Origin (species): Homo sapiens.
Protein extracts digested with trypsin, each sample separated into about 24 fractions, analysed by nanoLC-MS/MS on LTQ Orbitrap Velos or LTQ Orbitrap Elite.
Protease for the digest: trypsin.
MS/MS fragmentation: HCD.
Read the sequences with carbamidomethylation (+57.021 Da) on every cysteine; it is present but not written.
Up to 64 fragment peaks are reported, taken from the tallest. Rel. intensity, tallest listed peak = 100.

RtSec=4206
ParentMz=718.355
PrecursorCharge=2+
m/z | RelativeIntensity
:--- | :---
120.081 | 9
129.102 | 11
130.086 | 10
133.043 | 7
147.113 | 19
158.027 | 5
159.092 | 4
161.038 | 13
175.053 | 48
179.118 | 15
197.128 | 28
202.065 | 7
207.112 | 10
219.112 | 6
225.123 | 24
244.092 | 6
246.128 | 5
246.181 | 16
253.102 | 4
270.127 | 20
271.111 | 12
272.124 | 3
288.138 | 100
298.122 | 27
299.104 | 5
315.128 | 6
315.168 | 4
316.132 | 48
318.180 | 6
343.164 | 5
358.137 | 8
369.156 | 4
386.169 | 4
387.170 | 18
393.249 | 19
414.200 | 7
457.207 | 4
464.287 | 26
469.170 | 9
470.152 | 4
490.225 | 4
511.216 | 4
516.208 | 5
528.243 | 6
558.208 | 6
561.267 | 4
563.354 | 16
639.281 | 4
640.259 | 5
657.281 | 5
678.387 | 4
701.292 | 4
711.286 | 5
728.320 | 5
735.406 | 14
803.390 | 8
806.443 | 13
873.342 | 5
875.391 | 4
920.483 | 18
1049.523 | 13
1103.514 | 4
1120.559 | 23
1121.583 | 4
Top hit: [Acetyl]-CLAENAGDVAFVK
Match confidence: high, 90%
Lower-ranked matches: none close
Protein: Lactotransferrin (LTF, P02788)
Residues: 553-565
Stretches of unproven order: C1-L2
Peak labels: 147.113 -> y1 | 246.181 -> y2 | 393.249 -> y3 | 464.287 -> y4 | 563.354 -> y5 | 678.387 -> y6 | 735.406 -> y7 | 806.443 -> y8 | 920.483 -> y9 | 1049.523 -> y10 | 1120.559 -> y11 | 316.132 -> b2 | 387.170 -> b3 | 516.208 -> b4 | 701.292 -> b6 | 873.342 -> b8 | 129.102 -> y1-H2O | 130.086 -> y1-NH3 | 298.122 -> b2-H2O | 369.156 -> b3-H2O | 175.053 -> a1 | 288.138 -> a2 | 219.112 -> int AF | 244.092 -> int EN | 272.124 -> int GDV | 315.128 -> int AEN | 318.180 -> int VAF | 358.137 -> int NAGD | 386.169 -> int AENA | 120.081 -> imm F | 133.043 -> imm C(cam)